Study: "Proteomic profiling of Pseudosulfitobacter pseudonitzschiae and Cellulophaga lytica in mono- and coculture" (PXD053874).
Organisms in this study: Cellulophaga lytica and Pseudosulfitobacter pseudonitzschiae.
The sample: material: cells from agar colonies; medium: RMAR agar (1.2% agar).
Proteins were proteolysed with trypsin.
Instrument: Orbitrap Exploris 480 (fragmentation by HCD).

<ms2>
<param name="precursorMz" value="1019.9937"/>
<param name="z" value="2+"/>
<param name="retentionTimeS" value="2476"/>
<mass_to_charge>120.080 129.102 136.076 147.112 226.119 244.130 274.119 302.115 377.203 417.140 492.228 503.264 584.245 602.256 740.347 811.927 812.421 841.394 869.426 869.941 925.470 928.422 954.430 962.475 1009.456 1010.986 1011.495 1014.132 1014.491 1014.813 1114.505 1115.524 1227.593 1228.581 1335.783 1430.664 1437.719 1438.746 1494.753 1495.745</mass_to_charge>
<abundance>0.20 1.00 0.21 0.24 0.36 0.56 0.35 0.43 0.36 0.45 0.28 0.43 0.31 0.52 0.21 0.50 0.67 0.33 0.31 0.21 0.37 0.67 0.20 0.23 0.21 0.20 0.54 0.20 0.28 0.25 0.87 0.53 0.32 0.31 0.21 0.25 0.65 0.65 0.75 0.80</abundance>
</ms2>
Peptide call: DWDKGPLLWSTTFDTEK
Match confidence: confident, 99%
Alternatives: nothing close
Chemical formula: C94H135N21O30
Theoretical neutral mass: 2037.9684 Da
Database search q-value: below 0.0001
Precursor neutral mass: 2037.973 Da
Stretches of unproven order: P6-L7, T12-F13, T15-E16
Interpreted peaks:
147.112,y1
377.203,y3
492.228,y4
740.347,y6
841.394,y7
928.422,y8
1114.505,y9
1227.593,y10
1437.719,y12
1494.753,y13
811.927,y14++
869.426,y15++
962.475,y16++
302.115,b2
417.140,b3
602.256,b5
925.470,b8
129.102,y1-H2O
584.245,b5-H2O
274.119,a2
1010.986,parent-H2O++
1011.495,parent-NH3++
244.130,internal DK
120.080,imm F
1495.745,y13 13C